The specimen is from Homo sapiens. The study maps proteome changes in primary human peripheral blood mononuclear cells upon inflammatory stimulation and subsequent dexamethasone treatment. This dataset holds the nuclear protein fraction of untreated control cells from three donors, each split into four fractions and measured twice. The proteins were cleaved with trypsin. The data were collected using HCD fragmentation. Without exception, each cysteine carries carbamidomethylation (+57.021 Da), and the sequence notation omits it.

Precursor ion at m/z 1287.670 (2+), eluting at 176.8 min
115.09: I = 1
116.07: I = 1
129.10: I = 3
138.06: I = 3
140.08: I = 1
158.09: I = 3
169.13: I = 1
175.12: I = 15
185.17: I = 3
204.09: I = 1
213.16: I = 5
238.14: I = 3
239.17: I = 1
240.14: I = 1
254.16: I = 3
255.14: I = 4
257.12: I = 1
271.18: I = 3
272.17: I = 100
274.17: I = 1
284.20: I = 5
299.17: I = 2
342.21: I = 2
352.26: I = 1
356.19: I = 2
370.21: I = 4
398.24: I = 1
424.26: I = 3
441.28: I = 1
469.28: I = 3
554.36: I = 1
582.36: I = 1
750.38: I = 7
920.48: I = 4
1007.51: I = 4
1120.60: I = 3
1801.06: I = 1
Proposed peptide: VLAAGGLGQGGGGGQSSVLSGISLYDPR via the M+1 peak (0.90)
PTMs: none
Molecular formula: C110H181N33O38
Monoisotopic mass: 2572.3245 Da
Share of listed intensity explained: 83%
Cleavages seen: 10 of 27
Species: Homo sapiens
Neutral mass: 2573.325 Da (M+1 peak)
Order not fixed by the main ion series: V1-L2, A4-G6, G8-V18, G21-I22, S23-D26
What each peak is: 158.09: y1-NH3, 175.12: y1, 185.17: a2, 213.16: b2, 254.16: y2-H2O, 255.14: y2-NH3, 257.12: internal AAGG, 272.17: y2, 284.20: b3, 299.17: internal LGQ, 356.19: internal GLGQ, 441.28: a6, 469.28: b6, 554.36: a7, 582.36: b7, 750.38: y6, 920.48: y8, 1007.51: y9, 1120.60: y10